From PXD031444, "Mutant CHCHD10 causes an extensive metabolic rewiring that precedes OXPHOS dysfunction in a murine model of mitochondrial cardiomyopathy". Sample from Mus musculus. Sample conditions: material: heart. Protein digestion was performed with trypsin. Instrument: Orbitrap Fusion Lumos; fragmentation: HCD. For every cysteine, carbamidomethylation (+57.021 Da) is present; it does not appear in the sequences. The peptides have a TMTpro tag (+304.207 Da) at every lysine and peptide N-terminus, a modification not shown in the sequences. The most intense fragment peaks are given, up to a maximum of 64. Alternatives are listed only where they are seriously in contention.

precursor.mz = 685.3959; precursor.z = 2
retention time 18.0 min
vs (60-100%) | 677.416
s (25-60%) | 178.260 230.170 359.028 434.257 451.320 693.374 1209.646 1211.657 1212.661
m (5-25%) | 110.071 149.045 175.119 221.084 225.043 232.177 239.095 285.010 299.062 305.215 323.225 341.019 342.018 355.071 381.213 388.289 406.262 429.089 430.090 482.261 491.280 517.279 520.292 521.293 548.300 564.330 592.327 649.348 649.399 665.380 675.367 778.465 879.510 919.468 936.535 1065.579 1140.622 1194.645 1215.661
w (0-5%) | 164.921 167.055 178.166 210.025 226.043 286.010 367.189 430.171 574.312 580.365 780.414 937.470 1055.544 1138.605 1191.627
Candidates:
* ESATPEK (prob. 70%)
Assigned peaks: 305.215 cleaved tag, 406.262 a1, 434.257 b1, 451.320 y1, 521.293 b2, 564.330 a3, 574.312 b3-H2O, 580.365 y2, 592.327 b3, 665.380 a4, 675.367 b4-H2O, 677.416 y3, 693.374 b4, 778.465 y4, 919.468 b6, 936.535 y6